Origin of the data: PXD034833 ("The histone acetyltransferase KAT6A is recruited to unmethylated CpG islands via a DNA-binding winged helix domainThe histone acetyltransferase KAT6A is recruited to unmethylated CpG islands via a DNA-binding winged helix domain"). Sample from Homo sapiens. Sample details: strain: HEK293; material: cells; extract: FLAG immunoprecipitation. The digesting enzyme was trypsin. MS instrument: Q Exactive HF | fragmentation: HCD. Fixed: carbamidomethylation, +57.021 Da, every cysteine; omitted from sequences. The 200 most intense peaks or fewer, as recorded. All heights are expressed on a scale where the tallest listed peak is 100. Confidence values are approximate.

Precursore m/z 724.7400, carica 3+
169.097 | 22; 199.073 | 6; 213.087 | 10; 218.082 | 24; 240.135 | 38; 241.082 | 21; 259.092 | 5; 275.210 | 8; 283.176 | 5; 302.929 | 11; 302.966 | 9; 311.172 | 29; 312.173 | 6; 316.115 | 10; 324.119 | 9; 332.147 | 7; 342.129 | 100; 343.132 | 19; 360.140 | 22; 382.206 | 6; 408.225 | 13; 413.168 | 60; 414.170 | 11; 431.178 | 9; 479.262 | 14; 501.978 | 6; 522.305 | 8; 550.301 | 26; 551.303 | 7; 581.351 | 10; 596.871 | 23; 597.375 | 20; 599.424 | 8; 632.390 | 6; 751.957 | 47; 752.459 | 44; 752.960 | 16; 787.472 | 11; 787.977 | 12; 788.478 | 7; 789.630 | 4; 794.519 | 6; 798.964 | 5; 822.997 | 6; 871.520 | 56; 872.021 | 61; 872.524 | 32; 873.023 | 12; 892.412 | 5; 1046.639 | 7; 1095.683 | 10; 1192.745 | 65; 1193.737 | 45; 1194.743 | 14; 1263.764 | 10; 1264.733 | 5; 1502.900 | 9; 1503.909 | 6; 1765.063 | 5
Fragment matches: 169.097 [internal AP], 240.135 [internal APA], 241.082 [b2-H2O], 259.092 [b2], 275.210 [y2], 311.172 [internal APAA], 312.173 [internal APAA iso1], 332.147 [a3], 342.129 [b3-H2O], 343.132 [b3-H2O iso1], 360.140 [b3], 408.225 [internal PAAPA], 413.168 [b4-H2O], 414.170 [b4-H2O iso1], 431.178 [b4], 479.262 [internal PAAPAA], 596.871 [y11++], 597.375 [y11++ iso1], 599.424 [y5], 632.390 [y12++], 751.957 [y15++], 752.459 [y15++ iso1], 752.960 [y15++ iso2], 787.472 [y16++], 787.977 [y16++ iso1], 788.478 [y16++ iso2], 822.997 [y17++], 871.520 [y18++], 872.021 [y18++ iso1], 872.524 [y18++ iso2], 873.023 [y18++ iso3], 1095.683 [y10], 1192.745 [y11], 1263.764 [y12], 1502.900 [y15], 1503.909 [y15 iso1]
Peptide: (ac)-SETAPAAPAAAPPAEKAPVKKK
Estimated confidence: confident, 99%
Mods: acetylation on the N-terminus
Molecular formula: C97H162N26O30
Precursor mass error: +1.4 ppm
Cleavages seen: 11 of 21
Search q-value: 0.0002
Protein's organism: Homo sapiens
Measured neutral mass: 2171.198 Da